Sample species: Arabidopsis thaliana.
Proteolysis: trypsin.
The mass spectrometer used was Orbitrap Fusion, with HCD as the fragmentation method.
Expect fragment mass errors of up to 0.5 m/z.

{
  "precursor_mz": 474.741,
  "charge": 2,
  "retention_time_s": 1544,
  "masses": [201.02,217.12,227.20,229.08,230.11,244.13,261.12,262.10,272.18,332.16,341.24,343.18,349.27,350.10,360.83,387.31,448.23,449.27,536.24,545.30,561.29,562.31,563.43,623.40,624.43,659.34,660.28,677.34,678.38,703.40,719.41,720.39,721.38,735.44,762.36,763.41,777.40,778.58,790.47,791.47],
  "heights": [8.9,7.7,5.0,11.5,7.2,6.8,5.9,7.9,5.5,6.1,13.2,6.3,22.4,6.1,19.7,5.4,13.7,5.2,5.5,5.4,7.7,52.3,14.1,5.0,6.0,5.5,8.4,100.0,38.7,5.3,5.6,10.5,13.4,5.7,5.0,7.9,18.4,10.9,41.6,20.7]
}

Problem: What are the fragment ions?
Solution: y2 = 262.10, b3 = 272.18, y3-NH3 = 332.16, y3 = 349.27, y3 isotope = 350.10, y4 = 448.23, y4 isotope = 449.27, y5-NH3 = 545.30, y5 = 562.31, y5 isotope = 563.43, y6-NH3 = 660.28, y6 = 677.34, y6 isotope = 678.38, y7 = 790.47, y7 isotope = 791.47

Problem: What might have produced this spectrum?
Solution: SAIDNVSSR
Confidence: very high, 99%

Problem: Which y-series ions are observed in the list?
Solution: y2, y3, y4, y5, y6 and y7.

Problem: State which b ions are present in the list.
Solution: b3.

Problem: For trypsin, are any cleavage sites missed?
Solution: No missed cleavages.

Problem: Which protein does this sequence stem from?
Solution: (thale cress) hypothetical protein (AT9943_LOCUS19327, A0A7G2FF25), residues 1391 to 1399; number of other genes with the same peptide: 5.